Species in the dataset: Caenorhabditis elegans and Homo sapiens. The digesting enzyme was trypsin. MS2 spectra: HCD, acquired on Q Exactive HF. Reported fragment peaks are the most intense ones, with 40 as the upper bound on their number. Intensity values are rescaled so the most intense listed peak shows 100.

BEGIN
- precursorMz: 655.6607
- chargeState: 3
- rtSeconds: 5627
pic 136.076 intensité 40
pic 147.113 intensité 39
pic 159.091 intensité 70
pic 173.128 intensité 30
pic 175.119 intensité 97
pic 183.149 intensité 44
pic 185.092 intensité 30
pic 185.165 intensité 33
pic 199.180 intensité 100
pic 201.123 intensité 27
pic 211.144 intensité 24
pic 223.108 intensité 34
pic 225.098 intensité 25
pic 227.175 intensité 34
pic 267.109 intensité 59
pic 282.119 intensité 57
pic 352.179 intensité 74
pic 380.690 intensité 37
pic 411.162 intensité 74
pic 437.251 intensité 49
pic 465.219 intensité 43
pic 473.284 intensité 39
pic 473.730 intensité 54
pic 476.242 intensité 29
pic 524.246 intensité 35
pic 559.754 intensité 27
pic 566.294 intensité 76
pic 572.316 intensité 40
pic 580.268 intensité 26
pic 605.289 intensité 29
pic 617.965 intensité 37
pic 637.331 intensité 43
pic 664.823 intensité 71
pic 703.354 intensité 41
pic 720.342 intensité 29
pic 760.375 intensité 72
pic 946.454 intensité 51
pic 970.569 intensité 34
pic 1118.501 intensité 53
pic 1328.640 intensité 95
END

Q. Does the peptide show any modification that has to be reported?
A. Modifications to report: none.

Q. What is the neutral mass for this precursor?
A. Mass (neutral) 1963.960 Da, computed as (m/z − 1.00728) × 3.

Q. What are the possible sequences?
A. ILGSHEPIGDWGHEYVR - high

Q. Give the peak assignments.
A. y1 175.119, y3 437.251, y4 566.294, y5 703.354, y5²⁺ 352.179, y6 760.375, y6²⁺ 380.690, y7 946.454, y7²⁺ 473.730, y9 1118.501, y9²⁺ 559.754, y11 1328.640, y11²⁺ 664.823, y15³⁺ 580.268, y16³⁺ 617.965, b2 227.175, b6 637.331, y7-NH3²⁺ 465.219, y12-H2O²⁺ 720.342, a2 199.180, int(PI-CO) 183.149, int(PI) 211.144, int(SH) 225.098, int(HE) 267.109, int(GSH) 282.119, int(GSHE) 411.162, immonium Y 136.076, immonium W 159.091